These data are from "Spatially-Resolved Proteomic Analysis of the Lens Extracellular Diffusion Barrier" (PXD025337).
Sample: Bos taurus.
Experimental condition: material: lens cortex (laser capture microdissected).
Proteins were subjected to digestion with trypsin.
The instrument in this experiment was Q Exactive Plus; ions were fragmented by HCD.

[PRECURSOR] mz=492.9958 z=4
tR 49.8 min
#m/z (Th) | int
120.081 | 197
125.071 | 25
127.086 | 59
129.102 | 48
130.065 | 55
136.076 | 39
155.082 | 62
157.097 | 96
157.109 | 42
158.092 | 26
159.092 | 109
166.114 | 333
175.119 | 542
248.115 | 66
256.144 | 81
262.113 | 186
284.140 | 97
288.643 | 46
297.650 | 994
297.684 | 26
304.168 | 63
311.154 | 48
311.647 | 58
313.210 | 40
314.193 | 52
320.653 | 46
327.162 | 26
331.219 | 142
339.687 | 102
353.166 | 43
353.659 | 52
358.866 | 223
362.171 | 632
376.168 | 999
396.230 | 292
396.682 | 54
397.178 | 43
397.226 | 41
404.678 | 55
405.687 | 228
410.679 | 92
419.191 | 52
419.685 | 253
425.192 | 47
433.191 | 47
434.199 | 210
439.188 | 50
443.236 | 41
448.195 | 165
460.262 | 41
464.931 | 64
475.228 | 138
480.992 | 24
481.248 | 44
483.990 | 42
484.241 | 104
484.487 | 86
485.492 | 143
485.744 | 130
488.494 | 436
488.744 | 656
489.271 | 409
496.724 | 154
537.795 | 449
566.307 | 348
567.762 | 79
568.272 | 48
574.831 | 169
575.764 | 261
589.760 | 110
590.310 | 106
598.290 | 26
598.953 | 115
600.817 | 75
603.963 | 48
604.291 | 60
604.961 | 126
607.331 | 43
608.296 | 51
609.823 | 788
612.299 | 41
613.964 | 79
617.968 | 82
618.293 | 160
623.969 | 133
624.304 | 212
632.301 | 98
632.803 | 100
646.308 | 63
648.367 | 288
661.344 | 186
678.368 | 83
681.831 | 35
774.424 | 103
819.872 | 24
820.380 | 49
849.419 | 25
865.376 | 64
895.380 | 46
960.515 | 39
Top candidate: VGSIQVESGPWLAFERR plus a calcium ion in place of two protons (+37.947 Da), site not determined, probability 90%
Source protein: Beta-crystallin B3 (CRYBB3, P19141) | Position in protein: 56-72 | Taxon: Bos taurus | Measured neutral mass: 1967.954 Da
Fragment assignments:
m/z 175.119: y_1 +R
m/z 331.219: y_2 +R
m/z 166.114: y_2^2
m/z 460.262: y_3 +E
m/z 607.331: y_4 +F
m/z 304.168: y_4^2
m/z 678.368: y_5 +A
m/z 339.687: y_5^2
m/z 396.230: y_6^2 +L
m/z 489.271: y_7^2 +W
m/z 537.795: y_8^2 +P
m/z 358.866: y_8^3
m/z 566.307: y_9^2 +G
m/z 609.823: y_10^2 +S
m/z 604.961: y_15^3
m/z 623.969: y_16^3 +G
m/z 157.097: b_2 +VG
m/z 895.380: b_9
m/z 157.109: y_1-18
m/z 158.092: y_1-17
m/z 313.210: y_2-18
m/z 314.193: y_2-17
m/z 443.236: y_3-17
m/z 590.310: y_4-17
m/z 661.344: y_5-17
m/z 774.424: y_6-17
m/z 600.817: y_10-18^2
m/z 129.102: a_2
m/z 488.494: prec-18^4
m/z 127.086: internal-GP-28
m/z 155.082: internal-GP
m/z 256.144: internal-PW-28
m/z 284.140: internal-PW
m/z 397.226: internal-PWL
m/z 120.081: imm(F)
m/z 159.092: imm(W)
m/z 488.744: prec-18^4 isotope
m/z 624.304: y_16^3 isotope